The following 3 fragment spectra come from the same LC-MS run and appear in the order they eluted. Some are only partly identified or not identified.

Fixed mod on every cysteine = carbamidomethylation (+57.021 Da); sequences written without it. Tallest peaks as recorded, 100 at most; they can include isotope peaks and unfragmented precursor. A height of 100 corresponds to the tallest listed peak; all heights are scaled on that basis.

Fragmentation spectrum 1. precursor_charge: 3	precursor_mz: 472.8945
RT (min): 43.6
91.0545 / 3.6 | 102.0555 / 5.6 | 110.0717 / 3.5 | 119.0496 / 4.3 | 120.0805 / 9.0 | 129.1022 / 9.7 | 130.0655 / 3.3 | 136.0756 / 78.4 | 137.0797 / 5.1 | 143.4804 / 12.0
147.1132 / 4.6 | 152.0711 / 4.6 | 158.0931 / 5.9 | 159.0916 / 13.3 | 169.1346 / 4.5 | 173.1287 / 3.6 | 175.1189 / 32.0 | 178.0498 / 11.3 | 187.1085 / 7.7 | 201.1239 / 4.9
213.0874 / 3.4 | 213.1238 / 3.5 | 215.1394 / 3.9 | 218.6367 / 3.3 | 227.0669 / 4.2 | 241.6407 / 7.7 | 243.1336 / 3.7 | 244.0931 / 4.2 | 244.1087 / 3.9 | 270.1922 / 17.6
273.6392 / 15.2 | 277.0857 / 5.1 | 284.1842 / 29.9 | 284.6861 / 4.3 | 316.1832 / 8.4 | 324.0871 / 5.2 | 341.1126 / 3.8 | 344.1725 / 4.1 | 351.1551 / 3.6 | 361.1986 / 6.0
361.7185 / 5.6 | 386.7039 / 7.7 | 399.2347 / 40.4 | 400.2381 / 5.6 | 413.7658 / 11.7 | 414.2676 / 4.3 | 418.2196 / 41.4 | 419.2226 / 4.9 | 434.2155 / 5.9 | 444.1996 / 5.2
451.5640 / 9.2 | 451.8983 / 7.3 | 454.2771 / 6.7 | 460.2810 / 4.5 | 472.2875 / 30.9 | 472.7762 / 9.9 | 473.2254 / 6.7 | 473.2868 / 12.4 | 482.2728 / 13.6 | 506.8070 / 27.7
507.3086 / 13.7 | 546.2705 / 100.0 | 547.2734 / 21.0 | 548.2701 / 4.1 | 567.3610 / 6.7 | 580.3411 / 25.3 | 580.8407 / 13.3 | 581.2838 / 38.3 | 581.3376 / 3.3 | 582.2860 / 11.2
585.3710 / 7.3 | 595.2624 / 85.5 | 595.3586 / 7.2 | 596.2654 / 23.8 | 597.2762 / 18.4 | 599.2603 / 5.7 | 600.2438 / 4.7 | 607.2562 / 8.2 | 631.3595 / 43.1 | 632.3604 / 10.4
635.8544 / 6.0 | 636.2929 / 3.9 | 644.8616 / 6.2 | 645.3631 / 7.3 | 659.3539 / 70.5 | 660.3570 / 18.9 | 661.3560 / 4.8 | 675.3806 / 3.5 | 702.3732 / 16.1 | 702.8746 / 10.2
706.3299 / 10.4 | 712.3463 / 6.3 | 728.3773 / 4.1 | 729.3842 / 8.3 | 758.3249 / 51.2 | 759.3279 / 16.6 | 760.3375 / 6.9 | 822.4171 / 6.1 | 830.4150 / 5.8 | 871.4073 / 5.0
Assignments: no ion series assigned
Proposed peptide: no peptide assigned

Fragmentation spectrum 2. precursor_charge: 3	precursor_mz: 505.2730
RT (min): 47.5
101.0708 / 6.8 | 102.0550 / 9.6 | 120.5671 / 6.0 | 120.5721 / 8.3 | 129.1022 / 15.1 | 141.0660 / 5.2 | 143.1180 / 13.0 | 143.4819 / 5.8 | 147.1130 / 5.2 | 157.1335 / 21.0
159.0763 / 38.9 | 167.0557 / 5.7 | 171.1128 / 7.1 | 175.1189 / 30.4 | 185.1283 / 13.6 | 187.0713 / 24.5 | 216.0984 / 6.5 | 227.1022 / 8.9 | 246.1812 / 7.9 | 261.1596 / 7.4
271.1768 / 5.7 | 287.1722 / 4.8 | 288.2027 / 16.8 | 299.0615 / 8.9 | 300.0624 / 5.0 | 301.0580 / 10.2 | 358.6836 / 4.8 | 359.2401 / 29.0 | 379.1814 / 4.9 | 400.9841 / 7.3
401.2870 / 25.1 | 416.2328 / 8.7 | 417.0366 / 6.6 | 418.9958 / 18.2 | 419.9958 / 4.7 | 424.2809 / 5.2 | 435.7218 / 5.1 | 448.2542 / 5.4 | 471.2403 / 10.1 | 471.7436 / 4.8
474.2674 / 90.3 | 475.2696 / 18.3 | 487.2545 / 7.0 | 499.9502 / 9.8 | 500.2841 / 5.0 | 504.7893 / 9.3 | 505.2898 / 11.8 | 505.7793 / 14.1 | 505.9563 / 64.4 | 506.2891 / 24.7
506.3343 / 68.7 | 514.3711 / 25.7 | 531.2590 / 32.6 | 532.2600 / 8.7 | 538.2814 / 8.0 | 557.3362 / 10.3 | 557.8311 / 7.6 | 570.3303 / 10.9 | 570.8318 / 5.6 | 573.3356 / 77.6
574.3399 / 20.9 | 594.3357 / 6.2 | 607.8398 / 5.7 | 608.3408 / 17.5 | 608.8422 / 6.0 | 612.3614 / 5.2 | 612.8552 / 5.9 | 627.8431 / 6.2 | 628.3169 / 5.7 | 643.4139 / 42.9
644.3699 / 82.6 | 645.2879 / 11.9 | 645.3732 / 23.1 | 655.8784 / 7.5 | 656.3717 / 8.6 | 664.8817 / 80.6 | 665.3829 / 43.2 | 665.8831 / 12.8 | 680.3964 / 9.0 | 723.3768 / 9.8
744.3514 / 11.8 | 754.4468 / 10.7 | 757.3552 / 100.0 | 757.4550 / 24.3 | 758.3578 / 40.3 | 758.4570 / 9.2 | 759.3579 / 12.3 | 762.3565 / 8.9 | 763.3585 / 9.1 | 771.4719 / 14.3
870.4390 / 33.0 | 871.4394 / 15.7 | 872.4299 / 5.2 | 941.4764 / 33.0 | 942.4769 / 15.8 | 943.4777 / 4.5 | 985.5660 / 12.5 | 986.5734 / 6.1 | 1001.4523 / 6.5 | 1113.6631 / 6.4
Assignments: no ion series assigned
Proposed peptide: no peptide assigned

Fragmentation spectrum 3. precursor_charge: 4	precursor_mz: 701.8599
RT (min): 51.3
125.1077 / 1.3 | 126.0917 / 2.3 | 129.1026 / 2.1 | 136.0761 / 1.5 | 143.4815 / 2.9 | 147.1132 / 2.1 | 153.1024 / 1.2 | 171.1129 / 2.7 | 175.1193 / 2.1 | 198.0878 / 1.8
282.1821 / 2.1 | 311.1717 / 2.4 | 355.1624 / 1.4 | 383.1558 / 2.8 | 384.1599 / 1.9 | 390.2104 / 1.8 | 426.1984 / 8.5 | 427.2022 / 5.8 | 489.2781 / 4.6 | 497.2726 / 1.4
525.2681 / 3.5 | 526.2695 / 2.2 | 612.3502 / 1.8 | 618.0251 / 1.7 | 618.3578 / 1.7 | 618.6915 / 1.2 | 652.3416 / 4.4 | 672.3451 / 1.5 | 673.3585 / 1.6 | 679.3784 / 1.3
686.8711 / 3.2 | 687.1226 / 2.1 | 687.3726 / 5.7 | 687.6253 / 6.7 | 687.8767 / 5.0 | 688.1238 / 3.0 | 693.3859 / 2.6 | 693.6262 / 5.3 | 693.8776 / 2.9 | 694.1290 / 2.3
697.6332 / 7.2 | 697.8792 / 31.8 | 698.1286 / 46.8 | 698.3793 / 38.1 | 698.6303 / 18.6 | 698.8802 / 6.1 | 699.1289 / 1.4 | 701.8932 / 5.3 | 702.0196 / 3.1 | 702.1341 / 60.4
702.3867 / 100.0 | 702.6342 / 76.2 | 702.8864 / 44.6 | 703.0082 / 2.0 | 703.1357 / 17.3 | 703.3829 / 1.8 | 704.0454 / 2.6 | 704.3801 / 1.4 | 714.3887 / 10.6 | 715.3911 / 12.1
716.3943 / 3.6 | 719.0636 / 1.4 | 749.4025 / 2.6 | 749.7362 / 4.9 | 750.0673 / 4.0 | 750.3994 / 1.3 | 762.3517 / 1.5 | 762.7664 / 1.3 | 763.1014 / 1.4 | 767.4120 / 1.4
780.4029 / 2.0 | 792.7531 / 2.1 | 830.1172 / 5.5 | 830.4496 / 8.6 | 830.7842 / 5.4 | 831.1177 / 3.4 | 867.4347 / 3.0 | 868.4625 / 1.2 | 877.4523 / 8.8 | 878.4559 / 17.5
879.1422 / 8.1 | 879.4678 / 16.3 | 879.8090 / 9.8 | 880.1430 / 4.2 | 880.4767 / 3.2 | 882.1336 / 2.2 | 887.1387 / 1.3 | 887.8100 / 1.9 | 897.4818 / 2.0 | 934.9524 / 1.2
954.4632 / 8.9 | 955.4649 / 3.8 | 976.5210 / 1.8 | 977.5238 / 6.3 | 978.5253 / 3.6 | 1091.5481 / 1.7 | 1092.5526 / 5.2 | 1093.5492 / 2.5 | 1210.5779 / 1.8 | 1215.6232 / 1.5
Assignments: no ion series assigned
Proposed peptide: no reliable match

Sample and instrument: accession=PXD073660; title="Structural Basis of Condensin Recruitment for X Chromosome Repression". The sample material stems from Caenorhabditis elegans. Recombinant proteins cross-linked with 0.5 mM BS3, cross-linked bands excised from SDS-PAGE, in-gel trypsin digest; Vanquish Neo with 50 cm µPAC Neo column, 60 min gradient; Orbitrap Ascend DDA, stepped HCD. Experimental condition: treatment: BS3 cross-linking; dose: 0.5 mM BS3; extract: in-gel trypsin digest of cross-linked bands. Proteolytic enzyme: trypsin. Instrument for these spectra: Orbitrap Ascend.